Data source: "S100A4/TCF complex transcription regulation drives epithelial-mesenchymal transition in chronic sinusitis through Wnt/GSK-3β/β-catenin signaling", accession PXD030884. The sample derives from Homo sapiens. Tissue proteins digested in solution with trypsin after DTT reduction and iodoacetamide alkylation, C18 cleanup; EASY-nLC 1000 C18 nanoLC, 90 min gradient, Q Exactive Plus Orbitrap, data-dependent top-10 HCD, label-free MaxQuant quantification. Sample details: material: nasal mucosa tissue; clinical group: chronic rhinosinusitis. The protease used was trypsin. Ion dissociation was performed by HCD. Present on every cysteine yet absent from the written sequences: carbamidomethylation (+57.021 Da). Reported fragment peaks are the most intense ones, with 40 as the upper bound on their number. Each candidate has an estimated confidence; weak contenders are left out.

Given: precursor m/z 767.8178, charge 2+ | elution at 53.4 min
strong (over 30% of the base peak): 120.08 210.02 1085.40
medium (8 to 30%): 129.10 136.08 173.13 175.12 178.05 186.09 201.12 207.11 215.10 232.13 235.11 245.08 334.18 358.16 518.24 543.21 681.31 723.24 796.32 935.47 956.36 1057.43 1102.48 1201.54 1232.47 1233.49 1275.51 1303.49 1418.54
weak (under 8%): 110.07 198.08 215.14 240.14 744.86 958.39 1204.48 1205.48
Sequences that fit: {"RMTEYDCEFANV": "very strong, 99%"}
Modified residues: only the fixed ones | Formula: C64H95N17O23S2 | Theoretical neutral mass: 1533.6228 Da | Precursor error: -1.2 ppm | Intensity explained: 46% | Bond coverage: 7 of 11 | Protein match: Dermatopontin (DPT, Q07507) | Measured neutral mass: 1533.621 Da | Specificity: one end was not made by the enzyme
Identified fragments: 120.08 imm F, 1085.40 b8, 232.13 y2, 1303.49 b10, 215.10 y2-NH3, 796.32 b6, 136.08 imm Y, 1232.47 b9, 1275.51 a10, 186.09 internal AN, 543.21 b8++, 956.36 b7, 681.31 b5, 518.24 b4